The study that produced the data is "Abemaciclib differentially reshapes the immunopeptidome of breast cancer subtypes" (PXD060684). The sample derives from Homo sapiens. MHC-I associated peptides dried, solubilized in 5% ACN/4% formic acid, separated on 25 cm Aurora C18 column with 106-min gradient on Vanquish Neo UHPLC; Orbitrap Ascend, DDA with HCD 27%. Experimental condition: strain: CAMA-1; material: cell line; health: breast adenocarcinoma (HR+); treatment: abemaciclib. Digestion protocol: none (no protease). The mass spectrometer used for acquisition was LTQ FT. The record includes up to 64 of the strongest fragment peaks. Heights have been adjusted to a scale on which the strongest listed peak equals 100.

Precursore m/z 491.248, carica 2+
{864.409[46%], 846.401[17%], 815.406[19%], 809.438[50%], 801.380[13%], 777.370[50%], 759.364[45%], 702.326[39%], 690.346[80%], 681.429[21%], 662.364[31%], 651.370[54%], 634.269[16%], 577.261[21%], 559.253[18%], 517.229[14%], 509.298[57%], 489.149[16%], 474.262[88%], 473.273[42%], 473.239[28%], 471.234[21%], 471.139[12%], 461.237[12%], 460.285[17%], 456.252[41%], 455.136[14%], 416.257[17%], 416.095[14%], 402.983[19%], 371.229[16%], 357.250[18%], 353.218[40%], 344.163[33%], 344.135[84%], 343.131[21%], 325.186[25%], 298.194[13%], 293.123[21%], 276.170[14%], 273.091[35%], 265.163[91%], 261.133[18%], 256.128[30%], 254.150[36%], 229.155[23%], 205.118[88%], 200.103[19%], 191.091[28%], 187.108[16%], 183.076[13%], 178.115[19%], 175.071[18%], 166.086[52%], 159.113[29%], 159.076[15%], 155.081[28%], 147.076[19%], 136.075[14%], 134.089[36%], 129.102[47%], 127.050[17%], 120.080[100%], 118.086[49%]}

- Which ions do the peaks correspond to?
  118.09 y1, 205.12 y2, 662.36 y6, 809.44 y7, 577.26 b5, 690.35 b6, 777.37 b7, 864.41 b8, 187.11 y2-H2O, 559.25 b5-H2O, 759.36 b7-H2O, 846.40 b8-H2O, 353.22 int. KEI-H2O, 371.23 int. KEI, 120.08 immonium F

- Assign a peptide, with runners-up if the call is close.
  GDFKEISSV
Reliability: 99%
Alternative assignments: none close

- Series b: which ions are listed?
  b5, b6, b7 and b8.

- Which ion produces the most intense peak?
  That peak, m/z 120.080, is immonium F: the immonium ion of phenylalanine.

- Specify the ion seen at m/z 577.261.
  That peak, m/z 577.261, is b5: the first 5 residues (GDFKE), charge 1+.

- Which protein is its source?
  Proliferation marker protein Ki-67 (MKI67, P46013), residues 201 to 209.